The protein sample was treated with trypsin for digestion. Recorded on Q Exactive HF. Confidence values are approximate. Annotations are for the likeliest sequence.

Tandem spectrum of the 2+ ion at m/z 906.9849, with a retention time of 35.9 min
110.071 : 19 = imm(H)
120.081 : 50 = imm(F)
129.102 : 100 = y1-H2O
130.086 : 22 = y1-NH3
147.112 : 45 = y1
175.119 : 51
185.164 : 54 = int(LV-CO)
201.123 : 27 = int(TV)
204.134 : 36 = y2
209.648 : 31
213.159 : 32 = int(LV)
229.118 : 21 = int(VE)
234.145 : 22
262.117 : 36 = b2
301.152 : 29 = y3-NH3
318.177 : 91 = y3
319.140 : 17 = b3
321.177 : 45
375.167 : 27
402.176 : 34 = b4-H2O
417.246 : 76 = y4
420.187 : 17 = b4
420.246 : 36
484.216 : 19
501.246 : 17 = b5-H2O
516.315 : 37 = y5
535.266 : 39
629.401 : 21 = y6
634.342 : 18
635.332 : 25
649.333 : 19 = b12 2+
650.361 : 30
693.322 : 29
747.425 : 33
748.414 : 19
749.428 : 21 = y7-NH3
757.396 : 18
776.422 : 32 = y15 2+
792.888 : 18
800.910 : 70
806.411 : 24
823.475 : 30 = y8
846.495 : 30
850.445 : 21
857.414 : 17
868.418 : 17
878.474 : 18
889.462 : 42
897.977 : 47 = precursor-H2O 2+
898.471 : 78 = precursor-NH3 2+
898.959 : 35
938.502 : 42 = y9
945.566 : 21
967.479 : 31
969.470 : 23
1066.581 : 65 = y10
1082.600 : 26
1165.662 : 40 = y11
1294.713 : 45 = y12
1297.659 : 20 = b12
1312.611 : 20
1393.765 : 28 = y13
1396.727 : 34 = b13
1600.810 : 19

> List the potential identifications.
FNGTVEVKDGHLVVNGK - confident